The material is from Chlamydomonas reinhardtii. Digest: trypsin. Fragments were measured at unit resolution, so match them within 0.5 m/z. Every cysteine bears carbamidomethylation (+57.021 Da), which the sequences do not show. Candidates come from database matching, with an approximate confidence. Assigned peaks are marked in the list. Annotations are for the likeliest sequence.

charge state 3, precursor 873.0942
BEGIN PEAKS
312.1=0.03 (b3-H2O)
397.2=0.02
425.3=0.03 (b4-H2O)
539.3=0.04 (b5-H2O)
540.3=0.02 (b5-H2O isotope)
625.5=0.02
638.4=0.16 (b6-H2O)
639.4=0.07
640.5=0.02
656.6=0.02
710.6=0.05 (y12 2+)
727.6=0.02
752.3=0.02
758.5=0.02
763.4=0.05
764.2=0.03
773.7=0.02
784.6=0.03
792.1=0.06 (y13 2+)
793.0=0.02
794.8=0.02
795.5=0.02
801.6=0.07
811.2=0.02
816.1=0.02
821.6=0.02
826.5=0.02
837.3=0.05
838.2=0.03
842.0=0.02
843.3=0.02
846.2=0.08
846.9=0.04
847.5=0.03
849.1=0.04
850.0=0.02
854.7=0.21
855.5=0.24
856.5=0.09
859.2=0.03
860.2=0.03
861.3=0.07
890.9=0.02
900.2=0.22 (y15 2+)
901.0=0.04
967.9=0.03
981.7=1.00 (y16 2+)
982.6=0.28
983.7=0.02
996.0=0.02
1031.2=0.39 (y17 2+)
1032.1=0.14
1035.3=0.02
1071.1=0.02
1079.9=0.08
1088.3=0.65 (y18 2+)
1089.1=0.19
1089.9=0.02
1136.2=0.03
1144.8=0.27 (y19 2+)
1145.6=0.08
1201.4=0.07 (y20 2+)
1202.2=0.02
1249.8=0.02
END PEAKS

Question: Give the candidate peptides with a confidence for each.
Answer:
1) ESILNVYSEYAVMSEEEIKLDR, probability 0.99